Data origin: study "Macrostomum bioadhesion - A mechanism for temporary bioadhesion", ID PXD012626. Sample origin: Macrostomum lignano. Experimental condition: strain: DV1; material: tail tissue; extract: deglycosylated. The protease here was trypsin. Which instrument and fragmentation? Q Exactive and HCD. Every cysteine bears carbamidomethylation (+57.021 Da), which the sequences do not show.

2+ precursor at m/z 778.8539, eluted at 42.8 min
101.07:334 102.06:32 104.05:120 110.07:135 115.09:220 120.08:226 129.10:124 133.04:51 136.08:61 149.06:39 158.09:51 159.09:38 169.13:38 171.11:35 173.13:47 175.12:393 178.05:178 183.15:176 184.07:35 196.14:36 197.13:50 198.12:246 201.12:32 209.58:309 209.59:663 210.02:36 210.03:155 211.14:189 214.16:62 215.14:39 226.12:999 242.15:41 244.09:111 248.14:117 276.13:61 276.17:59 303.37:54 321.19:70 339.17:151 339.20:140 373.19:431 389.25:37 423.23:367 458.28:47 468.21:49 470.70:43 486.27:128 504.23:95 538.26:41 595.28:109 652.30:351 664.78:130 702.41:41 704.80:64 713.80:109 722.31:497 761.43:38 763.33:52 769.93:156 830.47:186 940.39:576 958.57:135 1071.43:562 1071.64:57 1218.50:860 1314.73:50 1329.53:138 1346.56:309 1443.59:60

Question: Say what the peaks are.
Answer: y1 +R 175.12 | y2 +T 276.17 | y3 +F 423.23 | y4 +D 538.26 | y5 +G 595.28 | y6 +G 652.30 | y8 +CQ 940.39 | y8++ 470.70 | y9 +M 1071.43 | y10 +F 1218.50 | y11 +Q 1346.56 | y12++ +P 722.31 | b2 +IP 211.14 | b3 +Q 339.20 | b4 +F 486.27 | y1-NH3 158.09 | y7-NH3 763.33 | y11-NH3 1329.53 | y11-H2O++ 664.78 | y12-NH3++ 713.80 | b3-H2O 321.19 | a2 183.15 | a4 458.28 | internal-PQ-CO 198.12 | internal-PQ 226.12 | internal-QF-CO 248.14 | internal-QF 276.13 | internal-PQF 373.19 | internal-PQFM 504.23 | imm Q 101.07 | imm M 104.05 | imm F 120.08 | imm C(cam) 133.04

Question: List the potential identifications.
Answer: {"IPQFMCQGGDFTR": 0.99}

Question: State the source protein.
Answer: peptidylprolyl isomerase (A0A1I8JIX7), residues 976 to 988; it is shared, with other genes numbering 13.

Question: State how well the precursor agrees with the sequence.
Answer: Error +1.3 ppm vs. calculated m/z 778.8529.

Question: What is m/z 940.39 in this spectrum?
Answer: The ion observed at m/z 940.39 is y8. It represents the last 8 residues (CQGGDFTR), charge 1+.